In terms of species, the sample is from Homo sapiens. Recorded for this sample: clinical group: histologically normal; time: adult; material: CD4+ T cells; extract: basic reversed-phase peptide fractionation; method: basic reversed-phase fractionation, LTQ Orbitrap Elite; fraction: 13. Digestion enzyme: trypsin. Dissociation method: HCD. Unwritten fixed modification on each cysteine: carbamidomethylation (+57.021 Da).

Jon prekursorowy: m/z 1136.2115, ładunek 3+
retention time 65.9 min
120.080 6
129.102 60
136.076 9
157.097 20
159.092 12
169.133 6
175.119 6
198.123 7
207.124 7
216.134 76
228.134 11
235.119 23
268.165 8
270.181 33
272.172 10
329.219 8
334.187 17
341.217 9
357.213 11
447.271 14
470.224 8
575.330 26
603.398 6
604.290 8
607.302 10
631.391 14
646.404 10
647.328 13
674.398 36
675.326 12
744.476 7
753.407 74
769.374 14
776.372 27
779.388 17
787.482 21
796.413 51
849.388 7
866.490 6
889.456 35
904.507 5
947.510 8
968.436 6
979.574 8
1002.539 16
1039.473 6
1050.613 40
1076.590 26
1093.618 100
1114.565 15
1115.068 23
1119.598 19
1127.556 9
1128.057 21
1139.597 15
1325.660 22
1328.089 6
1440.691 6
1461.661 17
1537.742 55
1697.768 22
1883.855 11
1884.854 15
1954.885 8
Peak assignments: 175.119 [y1 +R], 272.172 [y2 +P], 604.290 [y5 +TCA], 675.326 [y6 +A], 776.372 [y7 +T], 889.456 [y8 +L], 1002.539 [y9 +I], 1139.597 [y10 +H], 1325.660 [y12 +GE], 1440.691 [y13 +D], 1537.742 [y14 +P], 769.374 [y14^2], 1697.768 [y15 +C], 849.388 [y15^2], 1883.855 [y16 +W], 1954.885 [y17 +A], 1328.089 [y23^2], 1461.661 [y26^2 +PVA], 157.097 [b1 +(+43.01)-L], 270.181 [b2 +I], 357.213 [b3 +S], 341.217 [b6^2 +KPV], 129.102 [a1], 329.219 [a3], 268.165 [int(PVA)], 470.224 [int(PVASD)], 120.080 [immonium F], 136.076 [immonium Y], 159.092 [immonium W], 1884.854 [y16 M+1]
Suggested sequence: (+43.01)-LISKPVASDSTYFAWCPDGEHILTATCAPR, probability 0.99
Elemental formula: C150H228N40O47S2
Calculated mass: 3405.6122 Da
Error: +0.1 ppm
Share of listed intensity explained: 40%
Bond coverage: 20 of 29
Taxon: Homo sapiens
Observed mass: 3405.613 Da